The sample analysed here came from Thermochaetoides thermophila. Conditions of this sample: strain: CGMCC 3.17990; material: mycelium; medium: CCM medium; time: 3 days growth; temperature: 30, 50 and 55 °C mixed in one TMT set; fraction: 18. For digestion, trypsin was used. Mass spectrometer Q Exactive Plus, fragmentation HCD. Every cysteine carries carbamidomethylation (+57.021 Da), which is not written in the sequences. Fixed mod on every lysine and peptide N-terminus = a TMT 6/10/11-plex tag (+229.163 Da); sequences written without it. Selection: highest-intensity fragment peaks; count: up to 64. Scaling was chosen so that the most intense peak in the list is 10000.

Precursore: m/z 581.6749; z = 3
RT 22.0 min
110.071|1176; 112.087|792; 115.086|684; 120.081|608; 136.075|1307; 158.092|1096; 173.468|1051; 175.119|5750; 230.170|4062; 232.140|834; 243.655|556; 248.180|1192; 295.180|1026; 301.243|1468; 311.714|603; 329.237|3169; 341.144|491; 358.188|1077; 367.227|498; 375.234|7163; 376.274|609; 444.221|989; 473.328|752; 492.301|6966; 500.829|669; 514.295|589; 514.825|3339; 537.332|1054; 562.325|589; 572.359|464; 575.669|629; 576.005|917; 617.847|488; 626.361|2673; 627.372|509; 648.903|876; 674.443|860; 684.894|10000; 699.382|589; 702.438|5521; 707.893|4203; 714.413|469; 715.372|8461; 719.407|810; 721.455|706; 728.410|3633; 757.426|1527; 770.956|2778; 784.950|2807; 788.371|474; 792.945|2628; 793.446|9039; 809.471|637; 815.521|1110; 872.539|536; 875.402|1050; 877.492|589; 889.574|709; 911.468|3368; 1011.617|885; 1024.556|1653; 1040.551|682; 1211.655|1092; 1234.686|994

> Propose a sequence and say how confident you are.
#1 VYPLLGRPQDSLR - secure, 99%

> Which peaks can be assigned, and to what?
{"immonium R-NH3": 112.087, "immonium Y": 136.075, "y1-NH3": 158.092, "y1": 175.119, "cleaved tag": 230.170, "a1": 301.243, "b1": 329.237, "int(PQD)": 341.144, "y6++": 358.188, "y3": 375.234, "b2": 492.301, "b7++": 514.825, "prec-H2O+++": 575.669, "prec-H2O+++ isotope": 576.005, "y11-NH3++": 617.847, "y11++": 626.361, "a4": 674.443, "b10++": 684.894, "y12-NH3++": 699.382, "b4": 702.438, "y12++": 707.893, "y6": 715.372, "b11-H2O++": 719.407, "b11++": 728.410, "b12++": 784.950, "b5": 815.521, "b6": 872.539, "y8-NH3": 911.468, "b7-NH3": 1011.617, "y9-NH3": 1024.556, "y11-NH3": 1234.686}